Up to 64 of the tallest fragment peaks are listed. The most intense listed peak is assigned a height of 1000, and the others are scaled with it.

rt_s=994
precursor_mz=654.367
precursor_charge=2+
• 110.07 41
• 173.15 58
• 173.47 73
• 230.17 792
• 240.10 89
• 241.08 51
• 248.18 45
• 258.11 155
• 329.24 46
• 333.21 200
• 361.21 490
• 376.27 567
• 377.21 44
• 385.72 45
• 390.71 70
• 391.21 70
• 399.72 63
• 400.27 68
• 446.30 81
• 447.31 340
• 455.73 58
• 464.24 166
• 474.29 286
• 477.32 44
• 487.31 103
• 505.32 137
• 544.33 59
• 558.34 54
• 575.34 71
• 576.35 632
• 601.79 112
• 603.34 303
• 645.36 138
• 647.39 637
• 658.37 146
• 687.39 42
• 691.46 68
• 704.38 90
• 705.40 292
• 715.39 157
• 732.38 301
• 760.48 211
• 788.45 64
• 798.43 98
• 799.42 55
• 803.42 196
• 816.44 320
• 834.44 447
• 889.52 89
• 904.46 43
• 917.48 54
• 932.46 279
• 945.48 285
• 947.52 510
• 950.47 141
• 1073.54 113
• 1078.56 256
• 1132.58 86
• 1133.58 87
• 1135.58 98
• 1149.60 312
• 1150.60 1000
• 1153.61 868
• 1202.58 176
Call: (+229.16)-MIEEAEK(+229.16)
Confidence: high
Modified residues: a TMT 6/10/11-plex tag on the N-terminus and a TMT 6/10/11-plex tag on K7 | Theoretical neutral mass: 1306.7208 Da | Explained intensity: 46% | Bond coverage: 6 of 6
Interpreted peaks: 376.27 y_1 | 505.32 y_2 | 576.35 y_3 | 705.40 y_4 | 834.44 y_5 | 947.52 y_6 | 361.21 b_1 | 474.29 b_2 | 603.34 b_3 | 732.38 b_4 | 803.42 b_5 | 932.46 b_6 | 487.31 y_2-H2O | 558.34 y_3-H2O | 687.39 y_4-H2O | 333.21 a_1 | 446.30 a_2 | 575.34 a_3 | 704.38 a_4 | 904.46 a_6 | 645.36 precursor-H2O++ | 230.17 intact tag
Looks chimeric with: (+229.16)-VASGNGTEQEIAEAK(+229.16) (3+), giving 400.27 b_2 | 447.31 y_2 | 544.33 b_4 | 647.39 y_4 | 658.37 b_5 | 715.39 b_6 | 760.48 y_5 | 816.44 b_7 | 889.52 y_6 | 945.48 b_8 | 1073.54 b_9 | 1202.58 b_10

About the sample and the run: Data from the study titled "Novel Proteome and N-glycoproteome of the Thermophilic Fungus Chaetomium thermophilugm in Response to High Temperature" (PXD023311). The analysed material came from Thermochaetoides thermophila. Experimental condition: strain: CGMCC 3.17990; material: mycelium; medium: CCM medium; time: 3 days growth; temperature: 30, 50 and 55 °C mixed in one TMT set; fraction: 3. The proteins were cleaved with trypsin. Run on Q Exactive Plus, fragmented with HCD.